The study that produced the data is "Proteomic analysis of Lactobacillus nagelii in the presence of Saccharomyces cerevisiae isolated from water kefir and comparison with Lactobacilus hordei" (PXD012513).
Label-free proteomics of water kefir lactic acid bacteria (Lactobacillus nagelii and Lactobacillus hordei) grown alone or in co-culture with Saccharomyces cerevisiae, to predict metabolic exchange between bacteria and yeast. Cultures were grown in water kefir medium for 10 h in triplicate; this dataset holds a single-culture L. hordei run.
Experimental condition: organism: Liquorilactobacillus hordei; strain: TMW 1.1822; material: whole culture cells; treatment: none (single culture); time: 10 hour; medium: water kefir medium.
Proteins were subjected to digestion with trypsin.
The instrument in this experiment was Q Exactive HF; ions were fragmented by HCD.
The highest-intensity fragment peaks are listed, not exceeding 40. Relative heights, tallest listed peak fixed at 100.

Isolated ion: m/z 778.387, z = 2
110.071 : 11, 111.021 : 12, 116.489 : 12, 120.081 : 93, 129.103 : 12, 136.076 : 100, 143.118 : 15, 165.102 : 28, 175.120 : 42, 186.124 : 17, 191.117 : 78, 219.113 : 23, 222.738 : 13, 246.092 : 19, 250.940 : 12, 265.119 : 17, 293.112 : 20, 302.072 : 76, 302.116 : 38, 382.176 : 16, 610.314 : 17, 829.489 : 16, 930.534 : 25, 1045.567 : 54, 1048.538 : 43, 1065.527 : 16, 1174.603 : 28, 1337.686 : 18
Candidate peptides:
#1 AFYEDTDALNIKR - 0.90
Molecular formula: C69H106N18O23
Explained intensity: 61%
Cleavages seen: 6 of 12
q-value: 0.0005
Residues the ladder does not order: A1-F2, D7-K12
Fragment assignments:
- y1, 175.12
- y7, 829.49
- y8, 930.53
- y9, 1045.57
- y10, 1174.60
- y11, 1337.69
- b2, 219.11
- b3, 382.18
- a2, 191.12
- int(YE-CO), 265.12
- int(YE), 293.11
- immonium F, 120.08
- immonium Y, 136.08